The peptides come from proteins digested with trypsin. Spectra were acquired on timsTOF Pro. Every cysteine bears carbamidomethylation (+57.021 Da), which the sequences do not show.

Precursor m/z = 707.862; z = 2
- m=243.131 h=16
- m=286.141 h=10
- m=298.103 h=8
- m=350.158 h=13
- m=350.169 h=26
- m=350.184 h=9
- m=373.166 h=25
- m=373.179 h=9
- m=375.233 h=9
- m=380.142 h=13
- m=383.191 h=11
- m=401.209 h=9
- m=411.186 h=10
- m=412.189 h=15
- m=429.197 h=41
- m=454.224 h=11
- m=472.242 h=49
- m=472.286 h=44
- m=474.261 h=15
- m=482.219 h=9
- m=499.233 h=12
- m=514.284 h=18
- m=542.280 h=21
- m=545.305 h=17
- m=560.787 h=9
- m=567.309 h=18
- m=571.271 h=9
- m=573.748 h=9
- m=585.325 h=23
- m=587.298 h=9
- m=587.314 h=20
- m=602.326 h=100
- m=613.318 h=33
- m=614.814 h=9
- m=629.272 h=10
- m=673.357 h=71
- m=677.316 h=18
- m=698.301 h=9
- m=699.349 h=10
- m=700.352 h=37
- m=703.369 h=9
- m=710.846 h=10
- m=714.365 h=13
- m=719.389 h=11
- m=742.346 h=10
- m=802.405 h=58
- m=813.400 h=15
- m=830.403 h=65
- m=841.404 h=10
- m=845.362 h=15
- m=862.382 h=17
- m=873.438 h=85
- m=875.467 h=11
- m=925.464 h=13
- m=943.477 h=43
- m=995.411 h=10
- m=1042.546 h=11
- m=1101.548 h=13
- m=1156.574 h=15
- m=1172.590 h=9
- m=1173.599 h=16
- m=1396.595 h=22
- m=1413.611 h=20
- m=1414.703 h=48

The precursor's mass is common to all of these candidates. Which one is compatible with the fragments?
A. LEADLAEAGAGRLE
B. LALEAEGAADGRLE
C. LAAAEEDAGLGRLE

Result: A, LEADLAEAGAGRLE. How many b and y ions match? 13 for A, 1 for B and 1 for C.

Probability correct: 0.99
Annotation:
mz,ion
602.33,y6
873.44,y9
673.36,y7
802.41,y8
429.20,b4
613.32,b6
585.33,a6
542.28,b5
514.28,a5
545.31,y5
243.13,b2
474.26,y4
813.40,b8
1101.55,y11
411.19,b4-H2O
699.35,parent-NH3^2
1172.59,y12